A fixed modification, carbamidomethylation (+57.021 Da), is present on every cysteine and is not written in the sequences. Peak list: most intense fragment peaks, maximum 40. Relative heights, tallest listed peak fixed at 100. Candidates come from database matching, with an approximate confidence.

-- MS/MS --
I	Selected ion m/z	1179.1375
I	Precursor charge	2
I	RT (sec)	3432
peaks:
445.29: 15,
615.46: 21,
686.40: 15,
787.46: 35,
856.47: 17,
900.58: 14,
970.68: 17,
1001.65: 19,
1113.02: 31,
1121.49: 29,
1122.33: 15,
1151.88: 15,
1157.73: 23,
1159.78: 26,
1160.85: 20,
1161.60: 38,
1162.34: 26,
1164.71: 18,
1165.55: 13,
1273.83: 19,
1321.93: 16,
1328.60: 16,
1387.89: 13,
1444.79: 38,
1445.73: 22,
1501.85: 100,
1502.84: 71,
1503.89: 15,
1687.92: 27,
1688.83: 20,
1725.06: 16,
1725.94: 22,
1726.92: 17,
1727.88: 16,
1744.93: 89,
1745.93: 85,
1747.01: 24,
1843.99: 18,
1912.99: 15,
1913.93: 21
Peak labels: 445.29 [y4], 615.46 [y6], 686.40 [y7], 787.46 [y8], 900.58 [y9], 1001.65 [y10], 1159.78 [y12], 1273.83 [y13], 1387.89 [y14], 1444.79 [y15], 1501.85 [y16], 1687.92 [y17], 1744.93 [y18], 1843.99 [y19], 856.47 [b8], 970.68 [b10], 1912.99 [b20], 1725.06 [b18-18], 1725.94 [b18-17], 1160.85 [y12 13C], 1445.73 [y15 13C], 1502.84 [y16 13C], 1688.83 [y17 13C], 1745.93 [y18 13C], 1913.93 [b20 13C]
Putative peptide: LGVMLVGWGGNNGTTLTAGILANK - high
Elemental formula: C104H173N29O31S; Theoretical neutral mass: 2356.2573 Da; Explained intensity: 71%; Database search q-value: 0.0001; Protein match: inositol-3-phosphate synthase (CHLRE_03g180250v5, A8IDE6); Species: Chlamydomonas reinhardtii; Residues the ladder does not order: L1-L5, G13-T14, G19-I20, L21-K24

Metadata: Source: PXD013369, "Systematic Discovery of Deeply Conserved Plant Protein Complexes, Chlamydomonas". Material from Chlamydomonas reinhardtii was analysed. Sample conditions: run type: fraction series; material: whole cells; fraction: 50. Proteins were cut into peptides with trypsin. Spectra were acquired by CID fragmentation. Fragment masses are of low resolution, good to about 0.5 m/z.